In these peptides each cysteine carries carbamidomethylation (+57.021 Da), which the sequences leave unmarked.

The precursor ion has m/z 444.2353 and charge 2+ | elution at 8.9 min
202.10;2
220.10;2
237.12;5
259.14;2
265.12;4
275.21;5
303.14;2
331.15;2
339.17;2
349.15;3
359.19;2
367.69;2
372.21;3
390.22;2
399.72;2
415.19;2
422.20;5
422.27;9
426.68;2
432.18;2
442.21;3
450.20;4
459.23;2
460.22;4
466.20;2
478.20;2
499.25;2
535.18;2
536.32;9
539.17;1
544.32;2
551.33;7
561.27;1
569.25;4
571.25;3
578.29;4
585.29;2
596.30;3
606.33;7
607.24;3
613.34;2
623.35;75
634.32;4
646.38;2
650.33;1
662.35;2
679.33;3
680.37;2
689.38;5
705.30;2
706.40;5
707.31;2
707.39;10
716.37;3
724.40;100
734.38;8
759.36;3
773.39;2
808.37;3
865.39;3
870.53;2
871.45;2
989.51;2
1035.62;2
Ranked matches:
  YTSNFKK, very strong
Modified residues: none
Calculated monoisotopic mass: 886.4549 Da
Error: +1.3 ppm
Matched intensity: 62%
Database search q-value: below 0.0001
Source protein: Uncharacterized protein (BKM63_17995, A0A1J7BPX6)
Protein positions: 286-292
Taxon: Flavobacterium johnsoniae
What each peak is: 237.12 [a2]; 265.12 [b2]; 275.21 [y2]; 349.15 [internal SNF]; 390.22 [internal NFK]; 422.27 [y3]; 450.20 [internal TSNF]; 466.20 [b4]; 536.32 [y4]; 606.33 [y5-NH3]; 623.35 [y5]; 706.40 [y6-H2O]; 724.40 [y6]

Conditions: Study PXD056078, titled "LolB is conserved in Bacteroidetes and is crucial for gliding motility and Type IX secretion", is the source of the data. Species: Flavobacterium johnsoniae. Digestion enzyme: trypsin. Measurements were performed with timsTOF Pro as the instrument.